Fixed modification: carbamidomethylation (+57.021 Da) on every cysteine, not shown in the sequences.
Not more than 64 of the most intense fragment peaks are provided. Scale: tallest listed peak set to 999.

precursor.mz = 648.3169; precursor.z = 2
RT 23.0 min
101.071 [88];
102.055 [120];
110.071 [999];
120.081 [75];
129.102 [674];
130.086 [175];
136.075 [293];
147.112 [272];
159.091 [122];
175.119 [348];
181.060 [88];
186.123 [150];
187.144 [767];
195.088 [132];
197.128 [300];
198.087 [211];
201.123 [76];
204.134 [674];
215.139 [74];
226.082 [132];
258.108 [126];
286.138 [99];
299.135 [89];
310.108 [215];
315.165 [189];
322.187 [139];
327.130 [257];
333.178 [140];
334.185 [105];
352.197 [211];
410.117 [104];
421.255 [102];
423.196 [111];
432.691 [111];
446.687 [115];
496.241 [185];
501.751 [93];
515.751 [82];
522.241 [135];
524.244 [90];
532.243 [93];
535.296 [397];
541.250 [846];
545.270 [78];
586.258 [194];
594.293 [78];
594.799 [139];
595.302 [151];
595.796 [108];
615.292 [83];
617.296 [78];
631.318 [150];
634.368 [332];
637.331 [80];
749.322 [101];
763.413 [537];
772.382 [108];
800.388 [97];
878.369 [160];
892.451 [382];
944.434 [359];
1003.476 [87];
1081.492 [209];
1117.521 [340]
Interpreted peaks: immonium E at 102.055, immonium H at 110.071, y1-H2O at 129.102, y1-NH3 at 130.086, immonium Y at 136.075, y1 at 147.112, y2-H2O at 186.123, a2 at 187.144, internal HG at 195.088, b2-H2O at 197.128, y2 at 204.134, b2 at 215.139, internal GDL at 286.138, y3-H2O at 315.165, y3 at 333.178, b3-H2O at 334.185, b3 at 352.197, internal IHGD at 423.196, y4 at 496.241, b5 at 524.244, y9-H2O 2+ at 532.243, y9 2+ at 541.250, b6 at 637.331, y6 at 772.382, b7 at 800.388, y8 at 944.434, y9 at 1081.492
Call: TIHGDLYYEGK (very strong, 99%)
Chemical formula: C59H86N14O19; Monoisotopic mass: 1294.6194 Da; Precursor error: -0.1 ppm; Intensity explained: 55%; Source protein: Splicing factor 3B subunit 2 (SF3B2, Q13435); Location: 585-595; Organism: Homo sapiens; Observed mass: 1294.619 Da

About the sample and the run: Organism: Homo sapiens. Fragmentation mode: HCD.